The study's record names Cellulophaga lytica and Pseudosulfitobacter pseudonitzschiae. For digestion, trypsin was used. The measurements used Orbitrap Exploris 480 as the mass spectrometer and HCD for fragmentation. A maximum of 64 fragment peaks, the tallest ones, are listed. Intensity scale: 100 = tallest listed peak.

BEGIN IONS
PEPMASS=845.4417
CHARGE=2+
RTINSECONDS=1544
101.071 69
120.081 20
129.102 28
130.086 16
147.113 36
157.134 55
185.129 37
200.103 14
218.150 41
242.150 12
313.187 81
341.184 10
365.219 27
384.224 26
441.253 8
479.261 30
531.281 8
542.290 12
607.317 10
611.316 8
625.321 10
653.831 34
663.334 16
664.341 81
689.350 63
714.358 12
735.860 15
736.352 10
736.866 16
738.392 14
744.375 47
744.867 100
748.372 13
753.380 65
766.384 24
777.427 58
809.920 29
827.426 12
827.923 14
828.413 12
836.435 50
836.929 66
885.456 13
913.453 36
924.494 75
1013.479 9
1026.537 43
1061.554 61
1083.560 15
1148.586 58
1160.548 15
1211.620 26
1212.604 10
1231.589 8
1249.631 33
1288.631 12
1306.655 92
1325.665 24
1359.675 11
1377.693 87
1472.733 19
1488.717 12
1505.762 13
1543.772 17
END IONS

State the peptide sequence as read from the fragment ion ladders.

The 2+ precursor ion, m/z 845.4417, has neutral mass 1688.869 Da.

y ladder as read from the C-terminus, with water plus a proton (19.018) as the base:
y1 147.113: +128.095 = K
y2 218.150: +71.037 = A
y3 365.219: +147.069 = F
y4 479.261: +114.042 = N
y5 607.317: +128.056 = Q
y6 664.341: +57.024 = G
y7 777.427: +113.086 = L/I
y8 924.494: +147.067 = F
y9 1061.554: +137.060 = H
y10 1148.586: +87.032 = S
y11 1249.631: +101.045 = T
y12 1306.655: +57.024 = G
y13 1377.693: +71.038 = A
y14 1505.762: +128.069 = Q
Going from the last y ion to the whole peptide (MH+): 184.11 = possibly A + L/I

The b series is read from the N-terminus and starts from a proton (1.007):
b2 185.129: +184.122 = possibly A + L/I
b3 313.187: +128.058 = Q
b4 384.224: +71.037 = A
b6 542.290: +158.066 = possibly A + S, or G + T
b8 766.384: +224.094 = possibly H + S
b9 913.453: +147.069 = F
b10 1026.537: +113.084 = L/I
b11 1083.560: +57.023 = G
b12 1211.620: +128.060 = Q
b13 1325.665: +114.045 = N
b14 1472.733: +147.068 = F
b15 1543.772: +71.039 = A
From the final b ion to the full peptide (MH+, water subtracted): 128.09 = K

From these steps alone: [gap 184.122]QAGTSHFLGQNFAK. L stands for leucine or isoleucine, which have the same mass.

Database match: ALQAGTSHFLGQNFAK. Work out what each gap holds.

184.122 Da is AL, whose residues add up to 184.121.
The whole peptide comes to 1688.863 Da, against 1688.869 measured.

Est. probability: 0.99
Interpreted peaks: 147.11 -> y1, 218.15 -> y2, 365.22 -> y3, 479.26 -> y4, 607.32 -> y5, 664.34 -> y6, 777.43 -> y7, 924.49 -> y8, 1061.55 -> y9, 531.28 -> y9^2+, 1148.59 -> y10, 1249.63 -> y11, 625.32 -> y11^2+, 1306.66 -> y12, 653.83 -> y12^2+, 1377.69 -> y13, 689.35 -> y13^2+, 1505.76 -> y14, 753.38 -> y14^2+, 809.92 -> y15^2+, 185.13 -> b2, 313.19 -> b3, 384.22 -> b4, 542.29 -> b6, 766.38 -> b8, 913.45 -> b9, 1026.54 -> b10, 1083.56 -> b11, 1211.62 -> b12, 1325.67 -> b13, 663.33 -> b13^2+, 1472.73 -> b14, 736.87 -> b14^2+, 1543.77 -> b15, 129.10 -> y1-H2O, 130.09 -> y1-NH3, 1359.68 -> y13-H2O, 1488.72 -> y14-NH3, 744.38 -> y14-H2O^2+, 744.87 -> y14-NH3^2+, 611.32 -> b7-H2O, 748.37 -> b8-H2O, 157.13 -> a2, 738.39 -> a8, 885.46 -> a9, 836.44 -> p-H2O^2+, 836.93 -> p-NH3^2+, 200.10 -> QA internal, 242.15 -> LQ internal, 101.07 -> imm. Q, 120.08 -> imm. F